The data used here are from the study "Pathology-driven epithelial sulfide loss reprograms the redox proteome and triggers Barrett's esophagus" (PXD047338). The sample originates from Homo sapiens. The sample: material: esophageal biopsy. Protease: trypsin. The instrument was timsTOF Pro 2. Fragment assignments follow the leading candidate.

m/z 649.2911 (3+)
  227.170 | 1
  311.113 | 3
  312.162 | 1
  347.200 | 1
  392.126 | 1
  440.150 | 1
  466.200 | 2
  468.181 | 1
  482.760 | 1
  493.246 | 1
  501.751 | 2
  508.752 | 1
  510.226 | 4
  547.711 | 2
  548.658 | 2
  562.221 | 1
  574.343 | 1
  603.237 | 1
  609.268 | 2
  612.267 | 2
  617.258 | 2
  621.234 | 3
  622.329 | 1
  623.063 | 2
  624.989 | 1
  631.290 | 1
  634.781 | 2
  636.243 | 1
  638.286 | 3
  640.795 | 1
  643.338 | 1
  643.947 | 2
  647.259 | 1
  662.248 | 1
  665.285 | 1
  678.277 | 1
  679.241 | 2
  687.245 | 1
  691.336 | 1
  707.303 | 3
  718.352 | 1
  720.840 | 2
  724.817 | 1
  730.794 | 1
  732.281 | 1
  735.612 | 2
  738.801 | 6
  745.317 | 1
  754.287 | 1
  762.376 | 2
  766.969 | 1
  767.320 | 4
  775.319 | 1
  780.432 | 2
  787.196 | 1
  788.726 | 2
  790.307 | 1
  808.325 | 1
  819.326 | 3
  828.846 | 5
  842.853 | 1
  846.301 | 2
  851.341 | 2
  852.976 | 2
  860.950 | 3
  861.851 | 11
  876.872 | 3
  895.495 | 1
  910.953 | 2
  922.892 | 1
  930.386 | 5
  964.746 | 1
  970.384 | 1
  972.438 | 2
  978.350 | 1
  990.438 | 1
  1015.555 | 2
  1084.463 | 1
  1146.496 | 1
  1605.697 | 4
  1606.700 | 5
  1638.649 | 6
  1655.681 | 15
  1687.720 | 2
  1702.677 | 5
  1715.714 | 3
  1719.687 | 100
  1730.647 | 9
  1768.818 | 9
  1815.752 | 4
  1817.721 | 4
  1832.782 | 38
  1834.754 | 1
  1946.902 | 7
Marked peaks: {"510.226": "y4+", "638.286": "y5+ +Q", "767.320": "y6+ +E", "930.386": "y7+ +Y", "665.285": "y10++ +RDQ", "738.801": "y11++ +M(ox)", "1719.687": "y13+ +NE", "1832.782": "y14+ +L", "508.752": "b8++", "1702.677": "y13-NH3+", "851.341": "y13-H2O++", "1815.752": "y14-NH3+"}
Peptide: ILNEM(ox)RDQYEQM(diox)AEK
Confidence: 0.85
Close rivals: other - 0.15
Modifications: oxidation on M5 and dioxidation on M12; Chemical formula: C79H128N22O31S2; Calculated monoisotopic mass: 1944.8557 Da; Error: -2.2 ppm; Share of listed intensity explained: 48%; Bond coverage: 8 of 14; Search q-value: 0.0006; From protein: Keratin, type I cytoskeletal 16 (KRT16, P08779); Organism: Homo sapiens; Order not fixed by the main ion series: N3-E4, R6-Q8, M12-K15